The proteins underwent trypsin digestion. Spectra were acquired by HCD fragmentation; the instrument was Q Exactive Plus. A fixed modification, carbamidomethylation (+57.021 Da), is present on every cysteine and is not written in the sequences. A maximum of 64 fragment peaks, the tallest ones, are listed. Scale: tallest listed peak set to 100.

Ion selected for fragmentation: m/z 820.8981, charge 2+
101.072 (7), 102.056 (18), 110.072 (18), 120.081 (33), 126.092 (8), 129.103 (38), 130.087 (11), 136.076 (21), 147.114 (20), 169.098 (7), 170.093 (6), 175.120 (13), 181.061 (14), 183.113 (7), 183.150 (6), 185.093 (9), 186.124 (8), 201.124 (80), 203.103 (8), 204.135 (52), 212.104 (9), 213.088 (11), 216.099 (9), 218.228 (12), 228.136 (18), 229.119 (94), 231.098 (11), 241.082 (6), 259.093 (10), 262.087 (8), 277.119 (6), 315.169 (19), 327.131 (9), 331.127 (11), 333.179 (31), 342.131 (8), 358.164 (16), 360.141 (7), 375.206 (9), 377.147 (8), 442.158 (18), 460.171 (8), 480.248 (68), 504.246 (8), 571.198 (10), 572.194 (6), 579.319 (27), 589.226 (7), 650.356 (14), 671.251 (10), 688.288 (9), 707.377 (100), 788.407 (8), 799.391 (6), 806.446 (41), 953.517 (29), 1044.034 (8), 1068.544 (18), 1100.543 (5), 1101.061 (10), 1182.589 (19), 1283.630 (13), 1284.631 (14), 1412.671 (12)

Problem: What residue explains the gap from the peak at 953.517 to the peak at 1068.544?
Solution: The two peaks differ by 115.027; this matches aspartate (D), residue mass 115.027.

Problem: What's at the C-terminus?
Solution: Lysine (K)

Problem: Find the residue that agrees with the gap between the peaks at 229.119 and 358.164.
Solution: It works out to 129.045, which fits glutamate (E) (residue mass 129.043).

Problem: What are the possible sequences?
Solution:
#1 VEETNDFVGAVFEGK: confident, 99%

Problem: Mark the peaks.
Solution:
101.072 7 ?
102.056 18 imm. E
110.072 18 ?
120.081 33 imm. F
126.092 8 ?
129.103 38 y1-H2O
130.087 11 y1-NH3
136.076 21 ?
147.114 20 y1
169.098 7 ?
170.093 6 ?
175.120 13 ?
181.061 14 ?
183.113 7 ?
183.150 6 ?
185.093 9 ?
186.124 8 y2-H2O
201.124 80 a2
203.103 8 int(ET-CO)
204.135 52 y2
212.104 9 ?
213.088 11 int(ET-H2O)
216.099 9 int(TN)
218.228 12 ?
228.136 18 int(VGA)
229.119 94 b2
231.098 11 int(ET)
241.082 6 int(EE-H2O)
259.093 10 int(EE)
262.087 8 ?
277.119 6 int(FE)
315.169 19 y3-H2O
327.131 9 ?
331.127 11 int(TND)
333.179 31 y3
342.131 8 int(EET-H2O)
358.164 16 b3
360.141 7 int(EET)
375.206 9 int(FVGA)
377.147 8 int(NDF)
442.158 18 ?
460.171 8 int(ETND)
480.248 68 y4
504.246 8 ?
571.198 10 ?
572.194 6 ?
579.319 27 y5
589.226 7 ?
650.356 14 y6
671.251 10 b6-NH3
688.288 9 b6
707.377 100 y7
788.407 8 ?
799.391 6 ?
806.446 41 y8
953.517 29 y9
1044.034 8 ?
1068.544 18 y10
1100.543 5 ?
1101.061 10 ?
1182.589 19 y11
1283.630 13 y12
1284.631 14 y12 iso1
1412.671 12 y13